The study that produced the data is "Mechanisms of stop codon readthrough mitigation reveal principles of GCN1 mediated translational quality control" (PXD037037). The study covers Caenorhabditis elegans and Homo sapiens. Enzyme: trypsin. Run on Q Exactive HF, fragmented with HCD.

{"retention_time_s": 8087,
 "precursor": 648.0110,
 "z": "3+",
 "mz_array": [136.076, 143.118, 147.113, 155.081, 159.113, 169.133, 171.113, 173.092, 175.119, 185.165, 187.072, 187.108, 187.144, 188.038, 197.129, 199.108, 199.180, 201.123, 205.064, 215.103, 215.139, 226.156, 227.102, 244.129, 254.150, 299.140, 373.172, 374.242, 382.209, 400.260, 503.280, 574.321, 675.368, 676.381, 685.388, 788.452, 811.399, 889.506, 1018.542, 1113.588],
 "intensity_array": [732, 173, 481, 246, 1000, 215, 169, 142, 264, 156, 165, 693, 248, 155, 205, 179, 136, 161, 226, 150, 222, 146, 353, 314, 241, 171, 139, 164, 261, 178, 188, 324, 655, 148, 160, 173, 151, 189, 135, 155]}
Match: SVGEPGVQGLETLTAENLK
Est. probability: 0.99
PTMs: none
Chemical formula: C83H140N22O31
Cleavages seen: 12 of 18
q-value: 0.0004
Protein: Aspartate dehydrogenase domain-containing protein (CELE_F17C8.9, C0P278)
Taxon: Caenorhabditis elegans
Assigned peaks:
mz,ion
143.12,internal GL-CO
147.11,y1
155.08,internal PG
159.11,a2
171.11,internal GL
173.09,internal TA
187.07,internal GE
187.11,b2
187.14,internal TL-CO
197.13,internal TL-H2O
199.11,internal EP-CO
215.14,internal TL
227.10,internal EP
244.13,b3
254.15,internal PGV
373.17,b4
374.24,y3
382.21,internal PGVQ
503.28,y4
574.32,y5
675.37,y6
788.45,y7
811.40,b9
889.51,y8
1018.54,y9